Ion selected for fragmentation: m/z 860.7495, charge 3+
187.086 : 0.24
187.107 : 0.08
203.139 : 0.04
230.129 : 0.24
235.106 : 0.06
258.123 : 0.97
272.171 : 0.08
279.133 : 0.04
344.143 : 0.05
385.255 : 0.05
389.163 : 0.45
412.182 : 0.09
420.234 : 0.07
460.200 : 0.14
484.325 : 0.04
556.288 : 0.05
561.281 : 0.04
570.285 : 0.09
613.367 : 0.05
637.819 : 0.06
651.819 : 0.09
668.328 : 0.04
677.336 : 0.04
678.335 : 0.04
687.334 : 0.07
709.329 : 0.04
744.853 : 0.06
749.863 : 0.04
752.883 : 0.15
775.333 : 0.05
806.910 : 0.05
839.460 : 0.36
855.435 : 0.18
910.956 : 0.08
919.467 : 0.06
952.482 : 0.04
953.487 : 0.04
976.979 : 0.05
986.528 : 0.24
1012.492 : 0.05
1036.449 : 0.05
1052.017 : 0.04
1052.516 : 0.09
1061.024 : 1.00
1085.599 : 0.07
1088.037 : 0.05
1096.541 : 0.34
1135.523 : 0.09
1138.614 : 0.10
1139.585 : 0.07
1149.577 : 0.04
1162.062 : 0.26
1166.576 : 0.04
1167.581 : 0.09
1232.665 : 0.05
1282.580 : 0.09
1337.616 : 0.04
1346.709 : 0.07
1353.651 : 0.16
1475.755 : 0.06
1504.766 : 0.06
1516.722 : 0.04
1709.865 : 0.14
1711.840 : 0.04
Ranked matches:
1) AWMAPADQPHENFVFPEEVLPR (99%)
Modified residues: none
Matched intensity: 70%
Observed mass: 2579.227 Da
Stretches of unproven order: A1-W2, P16-E17, P21-R22
Labelled peaks: y2 at 272.171, y3 at 385.255, y4 at 484.325, y5 at 613.367, y7 at 839.460, y7²⁺ at 420.234, y8 at 986.528, y9 at 1085.599, y10 at 1232.665, y11 at 1346.709, y12 at 1475.755, y13²⁺ at 806.910, y14 at 1709.865, y14²⁺ at 855.435, y15²⁺ at 919.467, y16²⁺ at 976.979, y17²⁺ at 1012.492, y18²⁺ at 1061.024, y19²⁺ at 1096.541, y20²⁺ at 1162.062, b2 at 258.123, b3 at 389.163, b4 at 460.200, y15-NH3²⁺ at 910.956, y18-H2O²⁺ at 1052.017, y18-NH3²⁺ at 1052.516, y19-NH3²⁺ at 1088.037, a2 at 230.129, internal-PADQ at 412.182

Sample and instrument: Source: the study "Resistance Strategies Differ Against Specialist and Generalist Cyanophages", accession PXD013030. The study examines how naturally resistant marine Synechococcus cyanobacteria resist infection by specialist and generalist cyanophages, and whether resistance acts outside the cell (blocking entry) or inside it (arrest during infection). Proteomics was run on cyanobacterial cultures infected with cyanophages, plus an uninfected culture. For digestion, trypsin was used. Fragmentation by HCD; spectra measured on Q Exactive.